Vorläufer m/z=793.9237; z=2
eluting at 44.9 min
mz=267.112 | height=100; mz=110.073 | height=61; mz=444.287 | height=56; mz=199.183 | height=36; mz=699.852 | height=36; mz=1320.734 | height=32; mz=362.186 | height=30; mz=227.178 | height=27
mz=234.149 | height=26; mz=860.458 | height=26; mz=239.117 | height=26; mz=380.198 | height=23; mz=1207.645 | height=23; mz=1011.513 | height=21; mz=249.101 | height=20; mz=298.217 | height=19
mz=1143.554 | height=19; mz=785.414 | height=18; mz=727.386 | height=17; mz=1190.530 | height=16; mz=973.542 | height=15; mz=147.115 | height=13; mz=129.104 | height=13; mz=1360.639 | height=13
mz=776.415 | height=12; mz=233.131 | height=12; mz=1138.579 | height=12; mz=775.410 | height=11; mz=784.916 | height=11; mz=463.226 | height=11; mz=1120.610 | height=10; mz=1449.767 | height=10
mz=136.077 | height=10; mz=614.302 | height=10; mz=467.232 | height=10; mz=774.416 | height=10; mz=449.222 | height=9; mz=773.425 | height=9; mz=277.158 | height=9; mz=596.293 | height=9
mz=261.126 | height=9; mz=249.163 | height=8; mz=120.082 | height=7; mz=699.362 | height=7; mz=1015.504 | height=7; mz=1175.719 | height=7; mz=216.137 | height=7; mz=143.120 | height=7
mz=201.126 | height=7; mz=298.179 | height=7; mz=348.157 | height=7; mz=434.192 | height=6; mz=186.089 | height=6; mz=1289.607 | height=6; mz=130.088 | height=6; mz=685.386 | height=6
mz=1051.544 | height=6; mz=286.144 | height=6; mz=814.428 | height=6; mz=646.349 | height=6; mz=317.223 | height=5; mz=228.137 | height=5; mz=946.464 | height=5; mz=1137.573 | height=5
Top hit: HELSFLSSNQPLSK (0.99)
PTMs: none | Monoisotopic mass: 1585.8100 Da | Precursor error: +14.4 ppm | Bond coverage: 11 of 13 | Order not shown by the fragments: S8-N9, P11-L12
Assigned peaks: 147.115: y1 | 234.149: y2 | 444.287: y4 | 773.425: y7 | 860.458: y8 | 973.542: y9 | 1120.610: y10 | 1207.645: y11 | 1320.734: y12 | 1449.767: y13 | 267.112: b2 | 380.198: b3 | 467.232: b4 | 614.302: b5 | 727.386: b6 | 1015.504: b9 | 1143.554: b10 | 129.104: y1-H2O | 130.088: y1-NH3 | 216.137: y2-H2O | 249.101: b2-H2O | 362.186: b3-H2O | 449.222: b4-H2O | 596.293: b5-H2O | 239.117: a2 | 784.916: parent-H2O++ | 785.414: parent-NH3++ | 201.126: int(LS) | 298.179: int(PLS) | 110.073: imm. H | 120.082: imm. F
Apparently also in the isolation window: LIAVDENGEIVDGDK (2+), giving 227.178: b2 | 298.217: b3 | 434.192: y4 | 646.349: y6 | 946.464: y9 | 1190.530: y11 | 1289.607: y12 | 1360.639: y13

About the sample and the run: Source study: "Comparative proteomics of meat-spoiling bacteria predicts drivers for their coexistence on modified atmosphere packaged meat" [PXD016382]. Sample details: material: bacterial cells; medium: meat simulation medium; time: exponential growth phase. Proteolytic enzyme: trypsin. Instrument used: Q Exactive HF-X. Fragmentation used: HCD.